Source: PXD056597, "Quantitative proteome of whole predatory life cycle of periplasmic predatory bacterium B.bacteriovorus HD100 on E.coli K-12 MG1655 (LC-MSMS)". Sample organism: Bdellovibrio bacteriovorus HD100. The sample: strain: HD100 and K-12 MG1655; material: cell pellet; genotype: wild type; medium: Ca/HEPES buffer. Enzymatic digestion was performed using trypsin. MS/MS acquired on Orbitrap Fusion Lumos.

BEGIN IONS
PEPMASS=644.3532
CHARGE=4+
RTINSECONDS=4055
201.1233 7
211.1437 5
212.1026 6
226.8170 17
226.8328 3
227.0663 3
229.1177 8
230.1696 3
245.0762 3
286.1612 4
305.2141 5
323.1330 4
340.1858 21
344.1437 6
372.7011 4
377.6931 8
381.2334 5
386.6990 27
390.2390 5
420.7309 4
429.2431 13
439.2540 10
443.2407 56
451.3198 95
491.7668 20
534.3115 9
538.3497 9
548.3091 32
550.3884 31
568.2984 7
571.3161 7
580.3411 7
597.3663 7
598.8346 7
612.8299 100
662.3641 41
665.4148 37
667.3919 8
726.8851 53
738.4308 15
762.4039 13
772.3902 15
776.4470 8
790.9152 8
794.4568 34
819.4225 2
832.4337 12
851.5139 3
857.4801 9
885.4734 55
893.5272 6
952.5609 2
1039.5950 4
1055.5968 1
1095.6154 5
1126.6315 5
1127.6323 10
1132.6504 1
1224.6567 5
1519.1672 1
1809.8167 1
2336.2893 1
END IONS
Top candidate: [+304.2071]-EHSNLPIEVEAGTVEDVK[+304.2071] (99%)
Modified residues: a TMTpro tag on the N-terminus and a TMTpro tag on K18; Elemental formula: C100[13C]14H186N24[15N]4O38; Monoisotopic mass: 2573.3834 Da; Mass error: +0.1 ppm; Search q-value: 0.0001; Protein: Probable nicotinate-nucleotide pyrophosphorylase [carboxylating] (nadC, Q6MJL3); Position in protein: 180-197; Precursor neutral mass: 2573.384 Da
Peak annotations: b8++ 612.8299 | y1 451.3198 | b5++ 443.2407 | b5 885.4734 | b10++ 726.8851 | b9++ 662.3641 | y3 665.4148 | y4 794.4568 | b7++ 548.3091 | y2 550.3884 | b4++ 386.6990 | int PIE 340.1858 | b6++ 491.7668 | b4 772.3902 | b11++ 762.4039 | b13-H2O++ 832.4337 | int PIEV 439.2540 | a5 857.4801 | b12++ 790.9152 | int EV 229.1177 | y4-H2O 776.4470 | b4-H2O++ 377.6931 | int PIEVE 568.2984 | int TV 201.1233 | b2 571.3161 | int VED 344.1437 | y5 893.5272 | b7 1095.6154 | whole tag 305.2141 | int LP 211.1437 | b8 1224.6567 | b2++ 286.1612 | int ED-H2O 227.0663 | int ED 245.0762